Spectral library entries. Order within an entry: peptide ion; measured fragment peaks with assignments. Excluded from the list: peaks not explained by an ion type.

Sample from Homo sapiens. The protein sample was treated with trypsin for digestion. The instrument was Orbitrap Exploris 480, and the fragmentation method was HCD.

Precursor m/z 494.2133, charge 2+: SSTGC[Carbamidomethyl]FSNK
{120.08, 13} [F immonium]
{129.10, 62} [y1-H2O]
{130.09, 20} [y1-NH3]
{133.04, 12} [C(cam) immonium]
{147.08, 70} [a2]
{147.11, 55} [y1]
{159.08, 14} [int(TG)]
{175.07, 36} [b2]
{258.11, 13} [b3-H2O]
{261.16, 16} [y2]
{328.15, 15} [y5²⁺]
{348.19, 41} [y3]
{398.18, 27} [y7-H2O²⁺]
{407.18, 12} [y7²⁺]
{655.29, 39} [y5]
{712.31, 100} [y6]
{813.36, 78} [y7]
ID confidence: confident